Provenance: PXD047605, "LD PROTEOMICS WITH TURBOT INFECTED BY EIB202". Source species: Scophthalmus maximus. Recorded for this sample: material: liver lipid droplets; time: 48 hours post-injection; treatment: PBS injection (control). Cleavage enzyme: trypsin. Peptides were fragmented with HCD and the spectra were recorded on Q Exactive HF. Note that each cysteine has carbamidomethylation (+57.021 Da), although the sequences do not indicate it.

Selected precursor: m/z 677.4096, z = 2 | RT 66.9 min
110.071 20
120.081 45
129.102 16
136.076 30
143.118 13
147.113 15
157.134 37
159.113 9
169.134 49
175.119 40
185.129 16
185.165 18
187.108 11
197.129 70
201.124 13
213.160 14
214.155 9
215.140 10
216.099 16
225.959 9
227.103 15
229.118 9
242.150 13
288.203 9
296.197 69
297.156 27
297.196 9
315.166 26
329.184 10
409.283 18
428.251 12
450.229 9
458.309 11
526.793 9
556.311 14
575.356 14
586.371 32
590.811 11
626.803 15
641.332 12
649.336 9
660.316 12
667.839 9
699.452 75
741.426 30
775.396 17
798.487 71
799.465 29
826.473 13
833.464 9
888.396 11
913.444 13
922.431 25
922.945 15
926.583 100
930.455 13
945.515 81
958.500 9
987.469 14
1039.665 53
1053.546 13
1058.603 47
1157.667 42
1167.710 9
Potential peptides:
- VSQLQVLQAVLR 0.90
Precursor error: -6.9 ppm; Explained intensity: 28%
Interpreted peaks:
110.071 20 unassigned
120.081 45 unassigned
129.102 16 unassigned
136.076 30 unassigned
143.118 13 unassigned
147.113 15 unassigned
157.134 37 unassigned
159.113 9 a2
169.134 49 unassigned
175.119 40 y1
185.129 16 unassigned
185.165 18 unassigned
187.108 11 b2
197.129 70 unassigned
201.124 13 unassigned
213.160 14 unassigned
214.155 9 unassigned
215.140 10 unassigned
216.099 16 unassigned
225.959 9 unassigned
227.103 15 unassigned
229.118 9 unassigned
242.150 13 unassigned
288.203 9 y2
296.197 69 unassigned
297.156 27 b3-H2O
297.196 9 unassigned
315.166 26 b3
329.184 10 int SQL
409.283 18 unassigned
428.251 12 b4
450.229 9 unassigned
458.309 11 y4
526.793 9 unassigned
556.311 14 b5
575.356 14 unassigned
586.371 32 y5
590.811 11 unassigned
626.803 15 unassigned
641.332 12 unassigned
649.336 9 unassigned
660.316 12 unassigned
667.839 9 unassigned
699.452 75 y6
741.426 30 unassigned
775.396 17 unassigned
798.487 71 unassigned
799.465 29 unassigned
826.473 13 unassigned
833.464 9 unassigned
888.396 11 unassigned
913.444 13 unassigned
922.431 25 unassigned
922.945 15 unassigned
926.583 100 y8
930.455 13 unassigned
945.515 81 unassigned
958.500 9 unassigned
987.469 14 unassigned
1039.665 53 y9
1053.546 13 unassigned
1058.603 47 unassigned
1157.667 42 unassigned
1167.710 9 unassigned